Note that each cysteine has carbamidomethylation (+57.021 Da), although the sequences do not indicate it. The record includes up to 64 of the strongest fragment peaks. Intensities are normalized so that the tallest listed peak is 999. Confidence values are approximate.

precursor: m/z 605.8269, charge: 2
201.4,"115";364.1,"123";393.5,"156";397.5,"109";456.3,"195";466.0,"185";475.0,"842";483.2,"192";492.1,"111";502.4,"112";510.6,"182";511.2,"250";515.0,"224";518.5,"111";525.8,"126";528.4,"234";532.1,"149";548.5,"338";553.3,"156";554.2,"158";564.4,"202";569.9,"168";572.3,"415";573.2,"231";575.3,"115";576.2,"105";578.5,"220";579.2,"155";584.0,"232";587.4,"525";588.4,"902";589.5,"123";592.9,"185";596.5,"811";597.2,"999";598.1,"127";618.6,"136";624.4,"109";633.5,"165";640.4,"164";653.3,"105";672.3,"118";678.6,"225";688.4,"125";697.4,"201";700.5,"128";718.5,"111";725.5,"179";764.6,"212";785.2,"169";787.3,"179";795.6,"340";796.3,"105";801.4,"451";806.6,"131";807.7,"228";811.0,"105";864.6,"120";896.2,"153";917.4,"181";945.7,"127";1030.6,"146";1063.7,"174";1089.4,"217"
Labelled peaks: y5 = 572.3; y6 = 700.5; y7 = 801.4; y9 = 1063.7; b4 = 511.2; a4 = 483.2; y8++ or y4 = 475.0; precursor-H2O++ = 596.5
What it could be:
  FDFTKPLNTK | fairly high
Mods: none
Elemental formula: C57H87N13O16
Precursor mass error: -0.1 ppm
Backbone bonds with an ion: 4 of 9
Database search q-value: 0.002
From protein: Mitochondrial import receptor subunit TOM40-1 (KP509_22G037300, A0A8T2S6S4)
Position in protein: 76-85
Organism: Ceratopteris richardii
Precursor neutral mass: 1209.639 Da

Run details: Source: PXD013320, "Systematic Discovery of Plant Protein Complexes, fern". The sample under study is from Ceratopteris richardii. Experimental condition: run type: fraction series; material: frond extract; extract: native extract, size exclusion chromatography. Proteolytic enzyme: trypsin. The instrument in this experiment was Orbitrap Fusion. Fragment m/z values are accurate only to about 0.5.